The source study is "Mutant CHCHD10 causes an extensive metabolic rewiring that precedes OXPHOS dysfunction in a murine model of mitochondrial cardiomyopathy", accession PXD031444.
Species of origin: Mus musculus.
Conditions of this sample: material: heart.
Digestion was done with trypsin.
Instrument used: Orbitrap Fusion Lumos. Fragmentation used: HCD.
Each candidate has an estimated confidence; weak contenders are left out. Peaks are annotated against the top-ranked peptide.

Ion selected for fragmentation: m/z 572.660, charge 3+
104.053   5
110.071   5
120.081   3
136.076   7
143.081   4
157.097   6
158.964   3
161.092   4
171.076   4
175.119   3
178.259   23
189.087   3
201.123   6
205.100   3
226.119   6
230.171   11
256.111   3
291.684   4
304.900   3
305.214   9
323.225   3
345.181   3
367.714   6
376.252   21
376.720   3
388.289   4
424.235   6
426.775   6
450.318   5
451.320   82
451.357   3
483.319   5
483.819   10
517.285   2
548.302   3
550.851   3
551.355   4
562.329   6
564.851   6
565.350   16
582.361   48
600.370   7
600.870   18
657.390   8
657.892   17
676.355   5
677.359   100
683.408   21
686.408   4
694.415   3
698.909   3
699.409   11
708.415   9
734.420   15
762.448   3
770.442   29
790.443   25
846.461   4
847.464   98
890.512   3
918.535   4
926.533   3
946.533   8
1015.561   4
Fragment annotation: 451.320 is y1, 582.361 is y2, 291.684 is y2++, 683.408 is y3, 770.442 is y4, 926.533 is y6, 376.252 is b1, 562.329 is b2, 677.359 is b3, 790.443 is b4, 847.464 is b5, 946.533 is b6, 376.720 is y4-H2O++, 1015.561 is b7-H2O, 762.448 is a4, 918.535 is a6, 157.097 is internal-GV, 161.092 is internal-ST-CO, 171.076 is internal-ST-H2O, 189.087 is internal-ST, 104.053 is immonium M, 305.214 is intact tag
Assignment: [TMTpro]-AWDIGVSTMK[TMTpro]
How sure: 0.99
Elemental formula: C65[13C]14H128N14[15N]4O21S; Intensity explained: 64%; Backbone bonds with an ion: 9 of 9; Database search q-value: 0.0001; Protein's organism: Mus musculus; Residues the ladder does not order: none